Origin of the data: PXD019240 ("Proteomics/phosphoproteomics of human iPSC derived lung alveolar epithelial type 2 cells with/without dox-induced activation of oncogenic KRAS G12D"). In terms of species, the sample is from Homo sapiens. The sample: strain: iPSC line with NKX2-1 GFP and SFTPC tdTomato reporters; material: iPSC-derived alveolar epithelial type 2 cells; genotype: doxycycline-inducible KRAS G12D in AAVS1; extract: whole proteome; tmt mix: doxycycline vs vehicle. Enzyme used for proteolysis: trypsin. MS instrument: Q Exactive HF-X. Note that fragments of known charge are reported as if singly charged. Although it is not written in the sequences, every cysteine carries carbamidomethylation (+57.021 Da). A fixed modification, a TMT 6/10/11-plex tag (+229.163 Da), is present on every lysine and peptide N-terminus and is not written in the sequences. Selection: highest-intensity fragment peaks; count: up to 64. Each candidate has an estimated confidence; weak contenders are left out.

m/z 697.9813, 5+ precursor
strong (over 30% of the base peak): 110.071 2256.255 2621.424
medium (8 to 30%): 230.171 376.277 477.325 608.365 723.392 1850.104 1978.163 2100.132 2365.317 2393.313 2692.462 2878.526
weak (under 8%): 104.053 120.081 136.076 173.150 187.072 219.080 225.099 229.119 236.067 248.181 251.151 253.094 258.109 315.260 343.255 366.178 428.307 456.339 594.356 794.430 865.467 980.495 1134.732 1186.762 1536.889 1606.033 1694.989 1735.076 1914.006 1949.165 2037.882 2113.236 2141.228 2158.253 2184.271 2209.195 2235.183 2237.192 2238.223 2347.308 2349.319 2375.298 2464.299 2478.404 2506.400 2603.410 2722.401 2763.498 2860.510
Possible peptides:
  IISSFKNKEDQYDHLDAADMTK (prob. 99%)
Modified residues: only the fixed ones | Formula: C143[13C]16H253N33[15N]4O47S | Precursor error: +0.5 ppm | Share of listed intensity explained: 88% | Bond coverage: 17 of 21 | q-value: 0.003 | Protein match: Heat shock 70 kDa protein 4 (HSPA4, P34932) | Protein positions: 712-733 | Protein's organism: Homo sapiens
Peaks accounted for: 376.277 y1 | 477.325 y2 | 608.365 y3 | 723.392 y4 | 794.430 y5 | 865.467 y6 | 980.495 y7 | 343.255 b1 | 456.339 b2 | 1134.732 b6 | 1606.033 b8 | 1735.076 b9 | 1850.104 b10 | 1978.163 b11 | 2141.228 b12 | 2256.255 b13 | 2393.313 b14 | 2506.400 b15 | 2621.424 b16 | 2692.462 b17 | 2763.498 b18 | 2878.526 b19 | 2375.298 b14-H2O | 2603.410 b16-H2O | 2860.510 b19-H2O | 315.260 a1 | 2113.236 a12 | 2365.317 a14 | 2478.404 a15 | 187.072 int(DA) | 225.099 int(DH-CO) | 229.119 int(LD) | 251.151 int(HL) | 253.094 int(DH) | 258.109 int(DAA) | 366.178 int(DHL) | 104.053 M immonium | 110.071 H immonium | 120.081 F immonium | 136.076 Y immonium | 230.171 whole tag